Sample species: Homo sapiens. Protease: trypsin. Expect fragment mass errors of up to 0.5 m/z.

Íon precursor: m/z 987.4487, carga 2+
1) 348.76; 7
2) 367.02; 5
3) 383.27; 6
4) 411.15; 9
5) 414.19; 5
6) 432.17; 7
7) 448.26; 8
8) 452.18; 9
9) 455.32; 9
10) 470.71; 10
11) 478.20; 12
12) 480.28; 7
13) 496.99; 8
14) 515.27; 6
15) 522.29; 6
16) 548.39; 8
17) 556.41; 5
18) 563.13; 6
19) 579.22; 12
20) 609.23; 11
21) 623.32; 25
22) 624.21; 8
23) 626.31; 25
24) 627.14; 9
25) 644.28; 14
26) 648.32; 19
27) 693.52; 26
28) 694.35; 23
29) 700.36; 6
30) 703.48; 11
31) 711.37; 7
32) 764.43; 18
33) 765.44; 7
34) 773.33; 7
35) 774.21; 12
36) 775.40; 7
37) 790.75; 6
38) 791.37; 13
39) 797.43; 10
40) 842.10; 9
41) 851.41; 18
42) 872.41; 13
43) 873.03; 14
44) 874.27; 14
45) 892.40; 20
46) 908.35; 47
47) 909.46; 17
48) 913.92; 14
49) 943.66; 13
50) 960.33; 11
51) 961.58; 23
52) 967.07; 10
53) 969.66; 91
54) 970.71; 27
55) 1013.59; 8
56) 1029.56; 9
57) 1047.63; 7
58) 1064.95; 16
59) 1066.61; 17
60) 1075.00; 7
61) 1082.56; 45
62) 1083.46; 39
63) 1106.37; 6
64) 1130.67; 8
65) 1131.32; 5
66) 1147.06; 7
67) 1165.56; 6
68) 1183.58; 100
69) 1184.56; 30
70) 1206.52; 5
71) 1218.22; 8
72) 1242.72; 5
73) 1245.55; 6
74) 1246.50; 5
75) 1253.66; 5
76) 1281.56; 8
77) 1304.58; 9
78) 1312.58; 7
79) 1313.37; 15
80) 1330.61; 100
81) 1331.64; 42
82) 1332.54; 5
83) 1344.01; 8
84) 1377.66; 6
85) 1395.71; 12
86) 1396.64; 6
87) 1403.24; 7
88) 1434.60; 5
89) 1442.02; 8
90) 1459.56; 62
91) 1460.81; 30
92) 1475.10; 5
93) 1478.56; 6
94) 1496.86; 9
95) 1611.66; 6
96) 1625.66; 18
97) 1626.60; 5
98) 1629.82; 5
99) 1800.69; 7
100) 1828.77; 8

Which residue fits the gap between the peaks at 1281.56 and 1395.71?
Measured gap 114.15 versus residue mass 114.04: a match to asparagine (N).

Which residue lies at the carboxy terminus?
The residue is lysine (K).

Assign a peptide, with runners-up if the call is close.
SE(+14.02)NGLEFTSSGSANTETTK (confidence 90%)

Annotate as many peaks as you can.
{"478.20": "y4", "579.22": "y5", "693.52": "y6", "764.43": "y7", "851.41": "y8", "908.35": "y9", "1082.56": "y11", "1183.58": "y12", "1330.61": "y13", "1459.56": "y14", "1629.82": "y16", "872.41": "y17++", "515.27": "b5", "644.28": "b6", "791.37": "b7", "892.40": "b8", "1066.61": "b10", "1281.56": "b13", "1395.71": "b14", "1496.86": "b15", "1625.66": "b16", "1165.56": "y12-H2O", "1312.58": "y13-H2O", "1611.66": "y16-H2O", "626.31": "b6-H2O", "773.33": "b7-H2O", "774.21": "b7-NH3", "1106.37": "b11-NH3", "1377.66": "b14-H2O", "1478.56": "b15-H2O", "1253.66": "a13", "765.44": "y7 isotope", "775.40": "b7-NH3 isotope", "909.46": "y9 isotope", "1083.46": "y11 isotope", "1184.56": "y12 isotope", "1331.64": "y13 isotope", "1396.64": "b14 isotope", "1626.60": "b16 isotope"}

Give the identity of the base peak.
The signal at m/z 1183.58 corresponds to y12, namely the last 12 residues (TSSGSANTETTK), charge 1+.